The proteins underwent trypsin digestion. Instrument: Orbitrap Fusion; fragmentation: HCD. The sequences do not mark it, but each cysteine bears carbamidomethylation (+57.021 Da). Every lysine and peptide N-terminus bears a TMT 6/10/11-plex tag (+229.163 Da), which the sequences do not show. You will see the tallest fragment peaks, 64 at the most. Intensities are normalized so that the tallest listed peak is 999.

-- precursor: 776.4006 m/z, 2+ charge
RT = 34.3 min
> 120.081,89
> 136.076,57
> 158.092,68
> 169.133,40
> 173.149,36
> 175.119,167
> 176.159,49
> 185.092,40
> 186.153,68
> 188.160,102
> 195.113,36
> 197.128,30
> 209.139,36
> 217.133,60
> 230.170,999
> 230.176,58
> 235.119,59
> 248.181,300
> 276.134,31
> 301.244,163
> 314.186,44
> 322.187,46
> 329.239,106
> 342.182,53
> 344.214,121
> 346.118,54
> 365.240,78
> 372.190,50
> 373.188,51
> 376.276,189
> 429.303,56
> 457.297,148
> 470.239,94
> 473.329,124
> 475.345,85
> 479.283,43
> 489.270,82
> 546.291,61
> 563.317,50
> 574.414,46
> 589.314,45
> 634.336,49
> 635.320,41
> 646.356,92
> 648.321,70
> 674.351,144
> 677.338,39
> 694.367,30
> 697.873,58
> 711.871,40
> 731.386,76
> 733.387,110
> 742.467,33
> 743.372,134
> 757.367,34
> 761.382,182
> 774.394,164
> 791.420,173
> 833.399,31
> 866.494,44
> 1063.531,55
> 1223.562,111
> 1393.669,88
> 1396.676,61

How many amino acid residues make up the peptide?
It contains 11 residues.

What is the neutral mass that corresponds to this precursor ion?
Applying (m/z − 1.00728) × 2 yields 1550.787 Da.

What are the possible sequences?
VCGQSPPFQFR (confident, 99%)

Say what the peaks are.
230.170 → intact tag
761.382 → b5
791.420 → y6
175.119 → y1
774.394 → y6-NH3
301.244 → a1
674.351 → b4
743.372 → b5-H2O
1223.562 → y10
733.387 → a5
329.239 → b1
470.239 → internal PPFQ
646.356 → a4
120.081 → immonium F
489.270 → b2
158.092 → y1-NH3
546.291 → b3
1063.531 → y9
346.118 → internal CGQ
342.182 → internal PPF
373.188 → internal PFQ
322.187 → y2
677.338 → y5-NH3
694.367 → y5